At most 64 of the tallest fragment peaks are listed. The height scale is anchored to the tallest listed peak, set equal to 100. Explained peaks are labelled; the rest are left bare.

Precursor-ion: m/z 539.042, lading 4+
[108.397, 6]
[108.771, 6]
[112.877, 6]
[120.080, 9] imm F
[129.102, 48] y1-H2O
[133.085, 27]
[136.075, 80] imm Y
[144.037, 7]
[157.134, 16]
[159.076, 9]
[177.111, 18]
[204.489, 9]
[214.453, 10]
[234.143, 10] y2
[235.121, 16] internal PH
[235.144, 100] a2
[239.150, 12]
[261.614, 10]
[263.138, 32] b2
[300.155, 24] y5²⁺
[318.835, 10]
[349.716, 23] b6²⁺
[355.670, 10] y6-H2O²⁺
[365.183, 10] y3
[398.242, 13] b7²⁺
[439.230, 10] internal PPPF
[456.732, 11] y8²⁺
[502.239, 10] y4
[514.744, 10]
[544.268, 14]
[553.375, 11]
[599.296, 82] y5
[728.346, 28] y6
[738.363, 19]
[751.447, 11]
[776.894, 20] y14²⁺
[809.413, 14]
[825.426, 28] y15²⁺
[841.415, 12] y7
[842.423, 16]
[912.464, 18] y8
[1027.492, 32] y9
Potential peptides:
  YVLKPPPFALDALEPHMSK: 0.99
Mods: none
Calculated monoisotopic mass: 2152.1391 Da
Explained intensity: 72%
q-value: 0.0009
Neutral mass: 2152.139 Da

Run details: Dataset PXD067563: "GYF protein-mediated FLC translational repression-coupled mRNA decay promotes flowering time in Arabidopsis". Taxonomy: Arabidopsis thaliana. Recorded for this sample: material: seedlings; time: 1 week old; genotype: wild type; treatment: GFP-Trap pull-down; extract: GFP-Trap immunoprecipitate, on-bead digest. Digestion of the proteins employed trypsin. Measured on Orbitrap Eclipse (HCD).